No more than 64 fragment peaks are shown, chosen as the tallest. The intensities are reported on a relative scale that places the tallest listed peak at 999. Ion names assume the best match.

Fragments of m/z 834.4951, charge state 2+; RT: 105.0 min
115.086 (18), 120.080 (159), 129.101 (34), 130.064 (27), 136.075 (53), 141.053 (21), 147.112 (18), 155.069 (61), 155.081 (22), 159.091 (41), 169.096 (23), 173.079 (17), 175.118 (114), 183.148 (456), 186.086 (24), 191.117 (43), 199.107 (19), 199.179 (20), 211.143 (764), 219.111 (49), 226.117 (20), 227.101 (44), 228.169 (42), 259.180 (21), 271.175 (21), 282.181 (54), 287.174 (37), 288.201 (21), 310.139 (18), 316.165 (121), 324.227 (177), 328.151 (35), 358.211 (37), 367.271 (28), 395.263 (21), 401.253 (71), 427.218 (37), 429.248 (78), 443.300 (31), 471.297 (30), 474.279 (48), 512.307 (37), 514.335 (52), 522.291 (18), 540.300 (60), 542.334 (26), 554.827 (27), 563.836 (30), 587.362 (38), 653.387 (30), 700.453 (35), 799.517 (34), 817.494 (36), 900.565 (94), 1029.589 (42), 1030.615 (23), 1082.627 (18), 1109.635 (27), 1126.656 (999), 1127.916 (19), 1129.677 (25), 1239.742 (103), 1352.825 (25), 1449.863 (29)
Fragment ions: 175.118 (y1), 288.201 (y2), 474.279 (y3), 587.362 (y4), 700.453 (y5), 799.517 (y6), 900.565 (y7), 1126.656 (y9), 563.836 (y9^2), 1239.742 (y10), 1352.825 (y11), 1449.863 (y12), 219.111 (b2), 316.165 (b3), 429.248 (b4), 542.334 (b5), 271.175 (y2-17), 1109.635 (y9-17), 554.827 (y9-18^2), 191.117 (a2), 401.253 (a4), 514.335 (a5), 169.096 (int AP), 183.148 (int PL-28), 199.107 (int PE-28), 211.143 (int PL), 227.101 (int PE), 282.181 (int APL), 310.139 (int PET-18), 324.227 (int PLL), 328.151 (int PET), 395.263 (int APLL), 427.218 (int PETV), 540.300 (int PETVL), 653.387 (int PETVLI), 120.080 (imm(F)), 159.091 (imm(W))
Hits:
- FAPLLPETVLIWLR	99%
Formula: C83H130N18O18 | Calculated mass: 1666.9810 Da | Mass error: -3.2 ppm | Intensity explained: 84% | Cleavages seen: 11 of 13 | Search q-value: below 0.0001 | Measured neutral mass: 1666.976 Da

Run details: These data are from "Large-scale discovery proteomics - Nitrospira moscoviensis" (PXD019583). The sample is from Nitrospira moscoviensis. Conditions of this sample: run type: fraction series; strain: M-1; genome: NZ_CP011801.1; material: cells; medium: NOB mineral salts medium with nitrite; setting: membrane bioreactor, steady state; extract: soluble protein fraction, high pH reversed-phase fractionated; fraction: high pH fraction 8. Proteins were subjected to digestion with trypsin. Source instrument: Q Exactive.